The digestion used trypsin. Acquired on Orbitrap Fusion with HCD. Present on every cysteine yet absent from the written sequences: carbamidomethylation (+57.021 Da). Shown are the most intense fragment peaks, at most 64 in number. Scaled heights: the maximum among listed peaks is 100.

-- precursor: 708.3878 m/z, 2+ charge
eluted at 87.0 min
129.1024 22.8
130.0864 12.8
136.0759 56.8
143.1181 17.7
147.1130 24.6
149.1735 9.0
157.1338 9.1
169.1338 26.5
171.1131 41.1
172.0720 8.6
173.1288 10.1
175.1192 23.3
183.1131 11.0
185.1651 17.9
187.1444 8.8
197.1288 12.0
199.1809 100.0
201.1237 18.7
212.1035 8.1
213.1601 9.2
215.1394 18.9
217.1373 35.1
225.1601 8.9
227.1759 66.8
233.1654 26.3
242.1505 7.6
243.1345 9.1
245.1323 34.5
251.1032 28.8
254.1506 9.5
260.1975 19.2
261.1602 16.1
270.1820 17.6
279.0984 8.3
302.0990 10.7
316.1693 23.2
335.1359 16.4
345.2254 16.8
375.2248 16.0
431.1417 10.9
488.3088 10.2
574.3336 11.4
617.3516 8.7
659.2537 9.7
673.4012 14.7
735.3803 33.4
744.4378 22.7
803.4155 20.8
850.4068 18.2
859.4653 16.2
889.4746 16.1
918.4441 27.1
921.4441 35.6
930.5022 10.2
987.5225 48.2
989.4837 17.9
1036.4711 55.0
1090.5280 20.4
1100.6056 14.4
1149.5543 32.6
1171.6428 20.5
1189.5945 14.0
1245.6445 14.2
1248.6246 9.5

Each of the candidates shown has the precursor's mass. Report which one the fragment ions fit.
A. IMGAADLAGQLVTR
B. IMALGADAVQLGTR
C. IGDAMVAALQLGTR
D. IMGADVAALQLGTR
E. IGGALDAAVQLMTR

Candidate B.

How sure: 99%
Fragment matches: y1 (175.1192); y5 (574.3336); y6 (673.4012); y7 (744.4378); y8 (859.4653); y9 (930.5022); y10 (987.5225); y11 (1100.6056); y12 (1171.6428); b2 (245.1323); b3 (316.1693); a2 (217.1373); int. ALG (242.1505)